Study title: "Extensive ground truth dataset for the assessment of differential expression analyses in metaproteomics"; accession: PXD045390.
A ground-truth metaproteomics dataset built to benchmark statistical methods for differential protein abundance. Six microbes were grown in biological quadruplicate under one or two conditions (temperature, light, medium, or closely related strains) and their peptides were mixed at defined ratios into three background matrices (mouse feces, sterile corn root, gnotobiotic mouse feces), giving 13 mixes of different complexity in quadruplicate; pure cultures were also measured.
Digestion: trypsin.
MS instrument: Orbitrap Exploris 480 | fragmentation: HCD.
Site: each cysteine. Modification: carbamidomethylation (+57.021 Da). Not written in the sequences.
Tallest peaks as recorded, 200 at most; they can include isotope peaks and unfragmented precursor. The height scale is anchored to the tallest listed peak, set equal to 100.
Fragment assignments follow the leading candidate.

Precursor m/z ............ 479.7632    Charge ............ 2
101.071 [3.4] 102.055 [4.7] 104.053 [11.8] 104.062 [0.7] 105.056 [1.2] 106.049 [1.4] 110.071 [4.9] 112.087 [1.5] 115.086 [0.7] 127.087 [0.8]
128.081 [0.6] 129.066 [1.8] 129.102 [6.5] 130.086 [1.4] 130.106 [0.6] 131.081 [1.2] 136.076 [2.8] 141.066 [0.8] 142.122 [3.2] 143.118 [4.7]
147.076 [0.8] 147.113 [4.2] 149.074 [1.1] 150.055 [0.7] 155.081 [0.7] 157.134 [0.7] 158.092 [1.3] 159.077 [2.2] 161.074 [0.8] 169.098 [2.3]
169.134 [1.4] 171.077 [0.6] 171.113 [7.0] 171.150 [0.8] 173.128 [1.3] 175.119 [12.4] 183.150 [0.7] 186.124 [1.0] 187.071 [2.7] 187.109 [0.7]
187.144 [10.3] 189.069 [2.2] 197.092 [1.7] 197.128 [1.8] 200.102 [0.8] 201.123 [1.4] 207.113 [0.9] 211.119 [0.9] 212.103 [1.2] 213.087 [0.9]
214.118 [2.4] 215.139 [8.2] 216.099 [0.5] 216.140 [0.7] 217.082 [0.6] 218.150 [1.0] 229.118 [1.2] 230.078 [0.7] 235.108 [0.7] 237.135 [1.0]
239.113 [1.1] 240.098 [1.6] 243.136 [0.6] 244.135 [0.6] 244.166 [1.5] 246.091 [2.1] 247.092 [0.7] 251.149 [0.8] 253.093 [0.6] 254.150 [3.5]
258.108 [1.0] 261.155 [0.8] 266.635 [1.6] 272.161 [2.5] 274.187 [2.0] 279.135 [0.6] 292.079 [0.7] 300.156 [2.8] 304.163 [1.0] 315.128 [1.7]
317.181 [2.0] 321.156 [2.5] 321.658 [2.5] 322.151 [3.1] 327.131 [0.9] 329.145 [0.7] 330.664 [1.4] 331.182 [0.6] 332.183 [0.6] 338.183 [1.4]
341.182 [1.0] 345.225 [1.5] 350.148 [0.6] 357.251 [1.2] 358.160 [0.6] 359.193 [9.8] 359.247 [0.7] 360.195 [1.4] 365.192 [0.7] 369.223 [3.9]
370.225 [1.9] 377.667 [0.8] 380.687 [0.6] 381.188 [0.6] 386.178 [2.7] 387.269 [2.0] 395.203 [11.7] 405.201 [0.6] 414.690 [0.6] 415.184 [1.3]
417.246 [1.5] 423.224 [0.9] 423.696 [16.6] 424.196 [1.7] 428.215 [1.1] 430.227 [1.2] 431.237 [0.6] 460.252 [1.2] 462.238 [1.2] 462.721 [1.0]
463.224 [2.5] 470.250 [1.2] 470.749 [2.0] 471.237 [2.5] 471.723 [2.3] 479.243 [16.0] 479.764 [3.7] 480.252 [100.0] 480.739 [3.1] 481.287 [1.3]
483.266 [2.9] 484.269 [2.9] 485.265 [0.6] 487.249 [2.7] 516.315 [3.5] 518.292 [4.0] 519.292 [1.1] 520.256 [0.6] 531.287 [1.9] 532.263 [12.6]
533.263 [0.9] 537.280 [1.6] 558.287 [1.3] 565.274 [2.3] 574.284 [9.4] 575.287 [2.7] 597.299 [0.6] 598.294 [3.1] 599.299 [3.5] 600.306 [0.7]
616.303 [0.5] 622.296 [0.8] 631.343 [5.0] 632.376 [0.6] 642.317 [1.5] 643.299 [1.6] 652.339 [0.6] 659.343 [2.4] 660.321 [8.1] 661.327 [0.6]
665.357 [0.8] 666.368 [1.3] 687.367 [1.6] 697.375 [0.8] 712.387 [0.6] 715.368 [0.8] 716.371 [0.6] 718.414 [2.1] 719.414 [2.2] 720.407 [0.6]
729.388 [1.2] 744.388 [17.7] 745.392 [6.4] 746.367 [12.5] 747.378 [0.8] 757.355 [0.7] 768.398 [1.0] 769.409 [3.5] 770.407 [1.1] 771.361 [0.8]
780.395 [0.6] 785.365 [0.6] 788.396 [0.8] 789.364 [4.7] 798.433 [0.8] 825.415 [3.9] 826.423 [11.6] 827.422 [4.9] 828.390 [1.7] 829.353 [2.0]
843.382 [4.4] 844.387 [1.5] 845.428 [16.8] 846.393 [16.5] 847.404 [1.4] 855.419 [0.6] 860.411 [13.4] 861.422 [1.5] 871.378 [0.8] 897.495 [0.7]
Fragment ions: 147.113 y1, 359.193 y3, 430.227 y4, 487.249 y5, 574.284 y6, 687.367 y7, 744.388 y8, 845.428 y9, 423.224 y9++, 215.139 b2, 272.161 b3, 129.102 y1-H2O, 130.086 y1-NH3, 341.182 y3-H2O, 279.135 y6-NH3++, 197.128 b2-H2O, 254.150 b3-H2O, 187.144 a2, 244.166 a3, 479.764 prec++, 216.099 internal-SGA, 130.106 y1-H2O isotope, 216.140 b2 isotope, 360.195 y3 isotope, 575.287 y6 isotope, 745.392 y8 isotope
First choice: ITGISGAPDK
Reliability: almost certain
Not ruled out: none in contention
Mods: none | Monoisotopic mass: 957.5131 Da | Precursor error: -1.3 ppm | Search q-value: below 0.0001 | Measured neutral mass: 957.512 Da
Another precursor seems to contribute: VNDDELVR, charge 2, m/z 480.24; its peaks: 175.119 y1, 214.118 b2, 274.187 y2, 329.145 b3, 387.269 y3, 516.315 y4, 631.343 y5, 746.367 y6, 785.365 b7, 860.411 y7